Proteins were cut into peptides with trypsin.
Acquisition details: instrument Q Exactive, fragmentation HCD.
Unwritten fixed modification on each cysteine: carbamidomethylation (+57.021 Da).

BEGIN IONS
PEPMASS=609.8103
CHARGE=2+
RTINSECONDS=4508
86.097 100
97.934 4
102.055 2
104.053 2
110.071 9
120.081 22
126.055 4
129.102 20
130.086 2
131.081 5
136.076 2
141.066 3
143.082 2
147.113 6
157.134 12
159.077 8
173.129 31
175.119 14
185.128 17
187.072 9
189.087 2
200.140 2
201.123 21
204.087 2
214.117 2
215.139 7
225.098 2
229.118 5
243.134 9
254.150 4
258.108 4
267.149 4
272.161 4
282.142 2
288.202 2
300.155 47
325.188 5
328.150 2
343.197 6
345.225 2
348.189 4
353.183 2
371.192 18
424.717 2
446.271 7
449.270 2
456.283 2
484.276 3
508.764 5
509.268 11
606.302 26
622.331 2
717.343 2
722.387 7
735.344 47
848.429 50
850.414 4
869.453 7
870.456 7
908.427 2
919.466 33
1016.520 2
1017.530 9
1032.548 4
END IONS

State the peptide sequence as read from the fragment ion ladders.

With a charge of 2+, the precursor at m/z 609.8103 amounts to 1217.606 Da as a neutral molecule.

The y series goes from the C-terminus, and its starting value is water plus a proton (19.018):
y1 175.119: +156.101 = R
y2 288.202: +113.083 = L/I
y3 345.225: +57.023 = G
y4 446.271: +101.046 = T
y5 606.302: +160.031 = C(+57.02)
y6 735.344: +129.042 = E
y7 848.429: +113.085 = L/I
y8 919.466: +71.037 = A
y9 1032.548: +113.082 = L/I
Subtracting the last y ion from MH+: 186.07 = a gap that could be W, or A + D, or E + G

b series, N-terminal end first, starting from the mass of a proton (1.007):
b ion 187.072: +186.065 = a gap that could be W, or A + D, or E + G
b ion 300.155: +113.083 = L/I
b ion 371.192: +71.037 = A
b ion 484.276: +113.084 = L/I

Reading, N- to C-terminus: {186.065}LALECTGLR (unresolved stretches are given as masses). I and L are not distinguished.

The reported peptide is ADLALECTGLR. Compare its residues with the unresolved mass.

- AD: calculated 186.064, observed 186.065
The peptide's calculated mass is 1217.607 Da.

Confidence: 99%
Annotated peaks: 86.10 is Imm-L/I; 102.06 is Imm-E; 157.13 is int. LA-CO; 159.08 is a2; 175.12 is y1; 185.13 is int. LA; 187.07 is b2; 215.14 is int. LE-CO; 229.12 is int. DL; 243.13 is int. LE; 272.16 is a3; 282.14 is b3-H2O; 288.20 is y2; 300.16 is b3; 343.20 is a4; 345.23 is y3; 353.18 is b4-H2O; 371.19 is b4; 424.72 is y7^2; 446.27 is y4; 456.28 is a5; 484.28 is b5; 606.30 is y5; 735.34 is y6; 848.43 is y7; 919.47 is y8; 1032.55 is y9
Further peaks fit a co-eluting peptide: SLFFCLSSKK/2 at m/z 608.82, with 147.11 is y1; 201.12 is b2; 348.19 is b3; 449.27 is y4; 722.39 is y6; 869.45 is y7; 1016.52 is y8